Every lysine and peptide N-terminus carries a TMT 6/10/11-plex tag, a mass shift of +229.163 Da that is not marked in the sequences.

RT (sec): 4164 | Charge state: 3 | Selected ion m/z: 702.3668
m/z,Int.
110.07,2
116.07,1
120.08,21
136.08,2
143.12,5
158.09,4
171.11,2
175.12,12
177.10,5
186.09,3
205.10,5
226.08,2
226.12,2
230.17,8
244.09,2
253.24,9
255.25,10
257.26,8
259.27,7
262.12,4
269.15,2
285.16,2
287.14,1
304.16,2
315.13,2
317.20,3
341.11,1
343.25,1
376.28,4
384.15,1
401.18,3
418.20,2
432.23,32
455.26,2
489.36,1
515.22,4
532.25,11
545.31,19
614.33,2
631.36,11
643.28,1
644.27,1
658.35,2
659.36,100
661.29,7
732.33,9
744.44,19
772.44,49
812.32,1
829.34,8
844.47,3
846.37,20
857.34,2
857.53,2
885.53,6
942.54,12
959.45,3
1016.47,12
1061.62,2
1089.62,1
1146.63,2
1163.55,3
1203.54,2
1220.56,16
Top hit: SDLNLIGFGINAENNER
Posterior probability: 99%
PTMs: only the fixed ones | Formula: C87[13C]4H146N25[15N]O31 | Mass error: +1.6 ppm | Explained intensity: 87% | Backbone bonds with an ion: 16 of 16 | Neutral mass: 2104.079 Da | Specificity: one end was not made by the enzyme
Fragment annotation: 175.12 is y(1), 304.16 is y(2), 418.20 is y(3), 532.25 is y(4), 661.29 is y(5), 732.33 is y(6), 846.37 is y(7), 959.45 is y(8), 1016.47 is y(9), 1163.55 is y(10), 1220.56 is y(11), 317.20 is b(1), 432.23 is b(2), 545.31 is b(3), 659.36 is b(4), 772.44 is b(5), 885.53 is b(6), 942.54 is b(7), 1089.62 is b(8), 1146.63 is b(9), 158.09 is y(1)-NH3, 287.14 is y(2)-NH3, 401.18 is y(3)-NH3, 515.22 is y(4)-NH3, 643.28 is y(5)-H2O, 644.27 is y(5)-NH3, 829.34 is y(7)-NH3, 1203.54 is y(11)-NH3, 631.36 is a(4), 744.44 is a(5), 857.53 is a(6), 1061.62 is a(8), 143.12 is int IG-CO, 171.11 is int IG, 177.10 is int GF-CO, 186.09 is int NA, 205.10 is int GF, 226.08 is int EN-H2O, 244.09 is int EN, 262.12 is int GFG, 285.16 is int GIN, 315.13 is int NAE, 120.08 is F immonium, 230.17 is whole tag

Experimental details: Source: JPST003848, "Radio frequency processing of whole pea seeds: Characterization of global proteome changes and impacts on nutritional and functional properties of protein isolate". Sample: Lathyrus oleraceus subsp. oleraceus. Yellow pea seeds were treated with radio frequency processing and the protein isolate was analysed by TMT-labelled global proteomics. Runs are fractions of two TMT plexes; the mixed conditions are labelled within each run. Conditions of this sample: material: seed protein isolate. Peptides were generated by digestion with trypsin. Instrument of acquisition: Q Exactive.